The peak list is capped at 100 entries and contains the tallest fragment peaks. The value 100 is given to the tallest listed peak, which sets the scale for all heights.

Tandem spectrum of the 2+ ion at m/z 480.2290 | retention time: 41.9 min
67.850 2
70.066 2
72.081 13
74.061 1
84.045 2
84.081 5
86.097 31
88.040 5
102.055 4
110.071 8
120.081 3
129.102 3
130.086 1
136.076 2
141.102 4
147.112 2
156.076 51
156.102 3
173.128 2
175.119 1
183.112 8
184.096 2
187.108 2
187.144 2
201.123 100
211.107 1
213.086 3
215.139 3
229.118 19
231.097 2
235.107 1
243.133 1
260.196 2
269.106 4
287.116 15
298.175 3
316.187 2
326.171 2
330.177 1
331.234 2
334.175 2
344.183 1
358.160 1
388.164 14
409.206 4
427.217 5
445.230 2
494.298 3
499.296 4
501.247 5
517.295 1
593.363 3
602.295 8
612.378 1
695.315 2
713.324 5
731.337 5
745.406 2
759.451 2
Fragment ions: y1 +H = 156.076, y2 +M = 287.116, y3 +T = 388.164, y4 +L = 501.247, y5 +T = 602.295, y6 +E = 731.337, b2 +DL = 229.118, b3 +E = 358.160, y2-H2O = 269.106, y6-H2O = 713.324, b2-H2O = 211.107, a1 = 88.040, a2 = 201.123, int TL-CO = 187.144, int ET-H2O = 213.086, int TL = 215.139, int ET = 231.097, int LE = 243.133, int TLT-H2O = 298.175, int TLT = 316.187, int LET-H2O = 326.171, int LET = 344.183, int ETLT = 445.230, T immonium = 74.061, E-H2O immonium = 84.045, L/I immonium = 86.097, E immonium = 102.055, H immonium = 110.071
Putative peptide: DLETLTMH (confident, 99%)
PTMs: none
Molecular formula: C40H66N10O15S
Calculated mass: 958.4430 Da
Bond coverage: 6 of 7
From protein: Large ribosomal subunit protein eL32 (RPL32, P38061)
Residues: 81-88
Protein's organism: Saccharomyces cerevisiae
Neutral mass: 958.443 Da
Specificity: one end was not made by the enzyme

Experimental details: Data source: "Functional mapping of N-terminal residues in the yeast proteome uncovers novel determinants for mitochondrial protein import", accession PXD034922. The analysed material came from Saccharomyces cerevisiae. Experimental condition: strain: BY4741; material: cells; genotype: MAK3-protein A tagged; treatment: bait Mak3p (NatC); extract: IgG affinity purification of translating ribosomes (sel-TRAP). Digestion protease: trypsin. Fragmentation was carried out by HCD, with Q Exactive as the instrument.